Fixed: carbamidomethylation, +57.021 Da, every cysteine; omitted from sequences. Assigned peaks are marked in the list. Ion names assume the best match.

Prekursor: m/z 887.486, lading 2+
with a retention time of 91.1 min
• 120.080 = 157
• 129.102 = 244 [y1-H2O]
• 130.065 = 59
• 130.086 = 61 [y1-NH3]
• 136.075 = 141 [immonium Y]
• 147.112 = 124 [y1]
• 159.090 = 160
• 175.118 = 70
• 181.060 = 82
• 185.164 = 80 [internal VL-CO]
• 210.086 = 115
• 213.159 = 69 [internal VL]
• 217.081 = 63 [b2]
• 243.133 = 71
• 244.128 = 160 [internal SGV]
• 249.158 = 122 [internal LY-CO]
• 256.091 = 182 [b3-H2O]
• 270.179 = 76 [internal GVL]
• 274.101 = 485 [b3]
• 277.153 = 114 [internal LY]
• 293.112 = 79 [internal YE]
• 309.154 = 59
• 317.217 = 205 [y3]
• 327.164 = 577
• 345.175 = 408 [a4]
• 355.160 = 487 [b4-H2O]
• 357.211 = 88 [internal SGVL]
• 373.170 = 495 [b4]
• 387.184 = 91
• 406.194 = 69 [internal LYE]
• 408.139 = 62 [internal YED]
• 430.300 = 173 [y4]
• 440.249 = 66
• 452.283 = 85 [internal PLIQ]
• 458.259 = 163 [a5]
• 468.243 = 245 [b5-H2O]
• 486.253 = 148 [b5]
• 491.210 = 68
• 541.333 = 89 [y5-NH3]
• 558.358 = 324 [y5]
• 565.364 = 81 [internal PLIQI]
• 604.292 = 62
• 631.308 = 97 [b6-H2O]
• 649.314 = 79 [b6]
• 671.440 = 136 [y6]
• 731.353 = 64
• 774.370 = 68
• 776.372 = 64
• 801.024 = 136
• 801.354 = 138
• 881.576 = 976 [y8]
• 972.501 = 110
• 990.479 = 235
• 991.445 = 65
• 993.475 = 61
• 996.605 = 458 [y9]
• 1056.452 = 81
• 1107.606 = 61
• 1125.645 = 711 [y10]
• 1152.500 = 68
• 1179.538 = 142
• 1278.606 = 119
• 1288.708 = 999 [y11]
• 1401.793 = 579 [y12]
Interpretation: ESGVLYEDPLIQIGIK
P(correct): 0.99
Molecular formula: C81H132N18O26
Explained intensity: 75%
Bonds covered: 12 of 15
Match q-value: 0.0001
Source protein: Clathrin adaptor alpha/beta/gamma-adaptin appendage Ig-like subdomain domain-containing protein (AXG93_4102s1020, A0A176VW45)
Position in protein: 868-883
Organism: Marchantia polymorpha
Order not shown by the fragments: E1-S2, P9-L10, G14-I15

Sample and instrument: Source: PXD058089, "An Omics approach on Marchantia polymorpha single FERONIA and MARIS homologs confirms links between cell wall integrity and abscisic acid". Sample: Marchantia polymorpha. Conditions of this sample: run type: fraction series; material: thallus with rhizoids; pooled conditions: Tak-1, Tak-2, Mpfer-1, Mpmri-1; extract: strong cation exchange fractionation; fraction: SCX fraction 6. The peptides come from proteins digested with trypsin. Fragment spectra were generated by HCD and measured on Q Exactive Plus.